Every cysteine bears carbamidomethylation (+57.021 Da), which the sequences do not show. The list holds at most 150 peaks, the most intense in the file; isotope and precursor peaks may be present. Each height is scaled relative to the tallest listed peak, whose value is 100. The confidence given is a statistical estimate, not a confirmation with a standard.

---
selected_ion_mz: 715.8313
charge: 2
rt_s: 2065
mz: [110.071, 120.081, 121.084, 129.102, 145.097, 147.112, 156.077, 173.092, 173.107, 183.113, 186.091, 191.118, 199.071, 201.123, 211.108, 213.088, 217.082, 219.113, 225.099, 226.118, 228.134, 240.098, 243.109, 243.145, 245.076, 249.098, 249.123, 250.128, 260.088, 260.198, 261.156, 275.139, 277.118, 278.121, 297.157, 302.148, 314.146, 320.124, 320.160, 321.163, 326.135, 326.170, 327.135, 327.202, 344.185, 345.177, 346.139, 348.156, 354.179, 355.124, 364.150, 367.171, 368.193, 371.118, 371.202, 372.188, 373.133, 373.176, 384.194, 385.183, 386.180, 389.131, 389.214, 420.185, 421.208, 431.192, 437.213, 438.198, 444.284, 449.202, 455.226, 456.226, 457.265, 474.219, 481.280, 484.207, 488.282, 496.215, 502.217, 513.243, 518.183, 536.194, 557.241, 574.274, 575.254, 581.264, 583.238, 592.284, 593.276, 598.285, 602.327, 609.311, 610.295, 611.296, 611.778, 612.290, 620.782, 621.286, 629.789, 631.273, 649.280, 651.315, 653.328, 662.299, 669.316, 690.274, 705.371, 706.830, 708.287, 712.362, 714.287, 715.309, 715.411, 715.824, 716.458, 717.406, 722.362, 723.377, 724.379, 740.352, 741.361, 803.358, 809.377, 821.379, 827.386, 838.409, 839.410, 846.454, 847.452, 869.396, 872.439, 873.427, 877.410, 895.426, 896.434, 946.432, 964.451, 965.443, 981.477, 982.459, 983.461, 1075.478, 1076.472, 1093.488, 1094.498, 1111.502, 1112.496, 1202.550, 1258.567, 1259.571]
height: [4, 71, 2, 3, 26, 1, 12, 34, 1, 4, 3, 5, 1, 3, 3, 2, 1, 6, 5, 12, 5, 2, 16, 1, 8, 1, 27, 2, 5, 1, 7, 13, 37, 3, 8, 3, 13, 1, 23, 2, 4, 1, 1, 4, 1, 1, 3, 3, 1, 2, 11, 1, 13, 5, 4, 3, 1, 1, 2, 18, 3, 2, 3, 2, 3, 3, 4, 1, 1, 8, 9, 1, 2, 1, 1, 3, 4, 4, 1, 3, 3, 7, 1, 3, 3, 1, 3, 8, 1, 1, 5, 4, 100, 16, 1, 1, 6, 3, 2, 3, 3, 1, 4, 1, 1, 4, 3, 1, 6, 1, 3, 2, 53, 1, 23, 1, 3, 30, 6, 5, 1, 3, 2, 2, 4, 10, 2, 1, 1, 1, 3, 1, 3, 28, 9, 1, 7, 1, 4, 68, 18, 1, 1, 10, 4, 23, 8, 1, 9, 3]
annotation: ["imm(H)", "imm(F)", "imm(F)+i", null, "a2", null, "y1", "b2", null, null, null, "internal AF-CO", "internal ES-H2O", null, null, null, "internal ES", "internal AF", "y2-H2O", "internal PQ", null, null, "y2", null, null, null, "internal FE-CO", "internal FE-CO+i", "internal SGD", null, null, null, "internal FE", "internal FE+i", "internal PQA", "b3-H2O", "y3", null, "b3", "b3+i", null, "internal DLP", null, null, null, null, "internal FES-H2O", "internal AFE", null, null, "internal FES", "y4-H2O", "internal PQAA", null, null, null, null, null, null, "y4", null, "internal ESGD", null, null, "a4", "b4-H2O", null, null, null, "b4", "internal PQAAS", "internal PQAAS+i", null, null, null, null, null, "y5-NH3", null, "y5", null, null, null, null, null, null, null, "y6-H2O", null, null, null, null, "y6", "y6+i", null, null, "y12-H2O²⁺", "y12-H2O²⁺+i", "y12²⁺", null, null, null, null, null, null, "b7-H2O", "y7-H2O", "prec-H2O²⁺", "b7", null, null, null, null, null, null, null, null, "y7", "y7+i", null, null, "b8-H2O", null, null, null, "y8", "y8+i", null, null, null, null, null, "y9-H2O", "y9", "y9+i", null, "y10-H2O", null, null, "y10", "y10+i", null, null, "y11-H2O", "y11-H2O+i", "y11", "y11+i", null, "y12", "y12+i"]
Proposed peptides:
1. TAFESGDLPQAASH (99%)
Intensity explained: 74%
Cleavages seen: 12 of 13
Source protein: Interferon-inducible GTPase 5 (IRGC, Q6NXR0)
Measured neutral mass: 1429.648 Da
Order not shown by the fragments: T1-A2

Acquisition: The sample is from Homo sapiens. Fragmentation was carried out by HCD.